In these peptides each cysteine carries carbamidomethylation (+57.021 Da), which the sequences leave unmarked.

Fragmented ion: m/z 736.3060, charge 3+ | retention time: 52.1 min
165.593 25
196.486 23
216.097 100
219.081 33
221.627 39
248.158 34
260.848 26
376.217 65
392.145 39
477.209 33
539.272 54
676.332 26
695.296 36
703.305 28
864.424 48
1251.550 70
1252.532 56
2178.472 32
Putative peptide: TNM[+15.9949]DEFAMGGSGETSHYGATK
Confidence: 0.45
Also possible: TNMDEFAM[+15.9949]GGSGETSHYGATK - 0.45
Taxon: Streptococcus pneumoniae
What each peak is (best match):
mz,ion
216.10,b2
1251.55,y13
376.22,y4
539.27,y5
864.42,y8
392.15,int DEF
248.16,y2
676.33,y6

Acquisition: The study covers Streptococcus pneumoniae TIGR4 and Streptococcus pneumoniae D39. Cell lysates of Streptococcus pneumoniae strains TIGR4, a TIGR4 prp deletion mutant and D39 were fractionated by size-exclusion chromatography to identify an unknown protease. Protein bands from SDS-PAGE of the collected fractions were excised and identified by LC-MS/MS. Experimental condition: strain: TIGR4; genotype: wild type; material: cell lysate; extract: size-exclusion fractions 4-5, >10 kDa, SDS-PAGE band. The digesting enzyme was trypsin. Mass spectrometer: Q Exactive HF.